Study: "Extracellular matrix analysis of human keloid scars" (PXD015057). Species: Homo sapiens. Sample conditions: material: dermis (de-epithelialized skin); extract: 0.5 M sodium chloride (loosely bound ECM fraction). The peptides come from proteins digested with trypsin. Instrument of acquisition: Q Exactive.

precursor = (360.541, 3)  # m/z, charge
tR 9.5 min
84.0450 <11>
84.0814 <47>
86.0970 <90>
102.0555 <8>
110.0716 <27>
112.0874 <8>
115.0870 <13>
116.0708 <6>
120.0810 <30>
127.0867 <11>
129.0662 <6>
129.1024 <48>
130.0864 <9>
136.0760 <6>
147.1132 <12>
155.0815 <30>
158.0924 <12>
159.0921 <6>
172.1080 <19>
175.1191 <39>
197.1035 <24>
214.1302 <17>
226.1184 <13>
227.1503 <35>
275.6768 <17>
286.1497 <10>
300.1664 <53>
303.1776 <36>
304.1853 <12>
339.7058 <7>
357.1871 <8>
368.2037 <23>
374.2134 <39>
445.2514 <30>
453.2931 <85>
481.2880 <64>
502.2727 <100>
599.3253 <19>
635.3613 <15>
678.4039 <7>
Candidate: GRPGLPGAAGAR (0.99)
PTMs: none; Molecular formula: C45H78N18O13; Calculated mass: 1078.5996 Da; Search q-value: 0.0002; Protein's organism: Homo sapiens; Measured neutral mass: 1078.601 Da; Order not fixed by the main ion series: G1-R2, P3-G4, G10-A11
Marked peaks:
84.0450 <11> "none"
84.0814 <47> "none"
86.0970 <90> "L/I immonium"
102.0555 <8> "none"
110.0716 <27> "none"
112.0874 <8> "R-NH3 immonium"
115.0870 <13> "none"
116.0708 <6> "none"
120.0810 <30> "none"
127.0867 <11> "int(PG-CO)"
129.0662 <6> "int(GA)"
129.1024 <48> "none"
130.0864 <9> "none"
136.0760 <6> "none"
147.1132 <12> "none"
155.0815 <30> "int(PG)"
158.0924 <12> "y1-NH3"
159.0921 <6> "none"
172.1080 <19> "none"
175.1191 <39> "y1"
197.1035 <24> "b2-NH3"
214.1302 <17> "b2"
226.1184 <13> "int(PGA)"
227.1503 <35> "none"
275.6768 <17> "none"
286.1497 <10> "y3-NH3"
300.1664 <53> "y7++"
303.1776 <36> "y3"
304.1853 <12> "none"
339.7058 <7> "none"
357.1871 <8> "y4-NH3"
368.2037 <23> "b4"
374.2134 <39> "y4"
445.2514 <30> "y5"
453.2931 <85> "a5"
481.2880 <64> "b5"
502.2727 <100> "y6"
599.3253 <19> "y7"
635.3613 <15> "b7"
678.4039 <7> "none"